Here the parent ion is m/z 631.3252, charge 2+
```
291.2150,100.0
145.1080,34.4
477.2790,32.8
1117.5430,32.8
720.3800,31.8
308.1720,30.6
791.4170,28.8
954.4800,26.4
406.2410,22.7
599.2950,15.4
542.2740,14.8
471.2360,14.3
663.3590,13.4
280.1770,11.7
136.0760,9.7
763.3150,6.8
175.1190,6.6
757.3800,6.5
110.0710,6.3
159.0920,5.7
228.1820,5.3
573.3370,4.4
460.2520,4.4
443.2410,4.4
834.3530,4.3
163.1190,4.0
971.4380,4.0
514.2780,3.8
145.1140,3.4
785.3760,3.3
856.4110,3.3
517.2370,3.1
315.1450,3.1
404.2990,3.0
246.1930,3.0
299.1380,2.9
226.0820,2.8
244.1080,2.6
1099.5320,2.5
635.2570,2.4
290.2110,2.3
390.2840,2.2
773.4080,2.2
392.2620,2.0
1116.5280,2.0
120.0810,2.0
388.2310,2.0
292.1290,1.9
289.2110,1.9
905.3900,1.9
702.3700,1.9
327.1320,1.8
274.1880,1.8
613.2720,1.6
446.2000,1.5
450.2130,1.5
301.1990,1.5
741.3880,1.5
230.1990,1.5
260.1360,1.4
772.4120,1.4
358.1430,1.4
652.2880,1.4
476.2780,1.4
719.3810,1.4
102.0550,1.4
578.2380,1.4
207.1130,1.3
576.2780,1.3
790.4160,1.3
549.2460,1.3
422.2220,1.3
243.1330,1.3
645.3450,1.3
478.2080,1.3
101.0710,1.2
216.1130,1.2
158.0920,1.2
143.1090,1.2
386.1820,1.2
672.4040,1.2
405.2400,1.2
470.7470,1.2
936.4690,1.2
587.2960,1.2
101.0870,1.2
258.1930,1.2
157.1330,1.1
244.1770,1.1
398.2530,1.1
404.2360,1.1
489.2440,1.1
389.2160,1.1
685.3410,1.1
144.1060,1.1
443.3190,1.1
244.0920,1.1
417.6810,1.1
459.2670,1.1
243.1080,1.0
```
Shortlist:
1. (itraq4)-YYAGWADK(itraq4) | 99%
Molecular formula: C55[13C]6H84N12[15N]2O15; Mass error: -1.9 ppm; Intensity explained: 73%; Backbone bonds with an ion: 7 of 7; Observed mass: 1260.636 Da
Fragment ions: immonium Y 136.0760, intact tag 145.1080, immonium W 159.0920, GW-CO internal 216.1130, GW internal 244.1080, y1-NH3 274.1880, a1 280.1770, y1 291.2150, YAG internal 292.1290, b1 308.1720, AGW internal 315.1450, AGWA internal 386.1820, y2-H2O 388.2310, y2-NH3 389.2160, y2 406.2410, a2 443.2410, y3-H2O 459.2670, y3-NH3 460.2520, b2 471.2360, y3 477.2790, YAGW internal 478.2080, a3 514.2780, b3 542.2740, b4 599.2950, y4-H2O 645.3450, y4 663.3590, y5-H2O 702.3700, y5 720.3800, a5 757.3800, y6-H2O 773.4080, b5 785.3760, y6 791.4170, b6 856.4110, y7-H2O 936.4690, y7 954.4800, b7 971.4380

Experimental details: The sample comes from Mus musculus. The sample: material: sperm; itraq mix: Cmtm4 knockout and wild type. The proteins underwent trypsin digestion. Instrument: Q Exactive.